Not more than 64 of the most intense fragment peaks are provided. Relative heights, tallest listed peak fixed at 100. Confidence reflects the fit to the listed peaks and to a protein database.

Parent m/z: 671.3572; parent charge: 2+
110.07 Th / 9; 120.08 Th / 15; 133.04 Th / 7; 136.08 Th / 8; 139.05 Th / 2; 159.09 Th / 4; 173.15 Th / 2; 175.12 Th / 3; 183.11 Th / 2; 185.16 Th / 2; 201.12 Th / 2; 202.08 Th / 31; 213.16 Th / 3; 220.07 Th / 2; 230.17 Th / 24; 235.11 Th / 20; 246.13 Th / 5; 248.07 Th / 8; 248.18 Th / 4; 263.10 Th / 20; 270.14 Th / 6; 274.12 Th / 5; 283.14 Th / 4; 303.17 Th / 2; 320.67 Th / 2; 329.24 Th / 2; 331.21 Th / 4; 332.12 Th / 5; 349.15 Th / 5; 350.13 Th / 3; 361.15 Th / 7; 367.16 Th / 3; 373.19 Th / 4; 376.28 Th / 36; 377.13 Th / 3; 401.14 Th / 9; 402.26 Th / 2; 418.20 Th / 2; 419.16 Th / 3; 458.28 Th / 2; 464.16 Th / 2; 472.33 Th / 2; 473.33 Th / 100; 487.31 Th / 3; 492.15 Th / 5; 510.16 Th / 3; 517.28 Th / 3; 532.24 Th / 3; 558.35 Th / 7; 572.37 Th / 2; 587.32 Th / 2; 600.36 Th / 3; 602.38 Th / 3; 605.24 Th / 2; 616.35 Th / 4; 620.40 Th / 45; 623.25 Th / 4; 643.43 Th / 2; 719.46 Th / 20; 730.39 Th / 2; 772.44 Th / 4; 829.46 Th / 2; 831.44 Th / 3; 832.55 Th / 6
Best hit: DFSC(cam)LVFPK(tmt)
Certainty: almost certain
Precursor mass error: -0.2 ppm | Backbone bonds with an ion: 7 of 8
Peaks accounted for:
110.07 Th / 9 <?>; 120.08 Th / 15 <imm F>; 133.04 Th / 7 <imm C(cam)>; 136.08 Th / 8 <?>; 139.05 Th / 2 <?>; 159.09 Th / 4 <?>; 173.15 Th / 2 <?>; 175.12 Th / 3 <?>; 183.11 Th / 2 <?>; 185.16 Th / 2 <LV-CO internal>; 201.12 Th / 2 <?>; 202.08 Th / 31 <?>; 213.16 Th / 3 <LV internal>; 220.07 Th / 2 <SC(cam)-CO internal>; 230.17 Th / 24 <whole tag>; 235.11 Th / 20 <a(2)>; 246.13 Th / 5 <C(cam)L-CO internal>; 248.07 Th / 8 <SC(cam) internal>; 248.18 Th / 4 <?>; 263.10 Th / 20 <b(2)>; 270.14 Th / 6 <?>; 274.12 Th / 5 <C(cam)L internal>; 283.14 Th / 4 <?>; 303.17 Th / 2 <?>; 320.67 Th / 2 <?>; 329.24 Th / 2 <?>; 331.21 Th / 4 <?>; 332.12 Th / 5 <b(3)-H2O>; 349.15 Th / 5 <?>; 350.13 Th / 3 <b(3)>; 361.15 Th / 7 <SC(cam)L internal>; 367.16 Th / 3 <?>; 373.19 Th / 4 <C(cam)LV internal>; 376.28 Th / 36 <y(1)>; 377.13 Th / 3 <?>; 401.14 Th / 9 <?>; 402.26 Th / 2 <?>; 418.20 Th / 2 <?>; 419.16 Th / 3 <?>; 458.28 Th / 2 <?>; 464.16 Th / 2 <?>; 472.33 Th / 2 <?>; 473.33 Th / 100 <y(2)>; 487.31 Th / 3 <?>; 492.15 Th / 5 <b(4)-H2O>; 510.16 Th / 3 <b(4)>; 517.28 Th / 3 <?>; 532.24 Th / 3 <?>; 558.35 Th / 7 <?>; 572.37 Th / 2 <?>; 587.32 Th / 2 <?>; 600.36 Th / 3 <?>; 602.38 Th / 3 <y(3)-H2O>; 605.24 Th / 2 <b(5)-H2O>; 616.35 Th / 4 <?>; 620.40 Th / 45 <y(3)>; 623.25 Th / 4 <b(5)>; 643.43 Th / 2 <?>; 719.46 Th / 20 <y(4)>; 730.39 Th / 2 <?>; 772.44 Th / 4 <?>; 829.46 Th / 2 <?>; 831.44 Th / 3 <?>; 832.55 Th / 6 <y(5)>

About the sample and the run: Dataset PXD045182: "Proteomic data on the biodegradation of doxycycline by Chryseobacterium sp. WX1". Source species: Chryseobacterium sp. P567. Experimental condition: strain: WX1; material: cells; time: 24 h; medium: doxycycline degradation medium. The protease used was trypsin. Which instrument and fragmentation? Orbitrap Exploris 480 and HCD.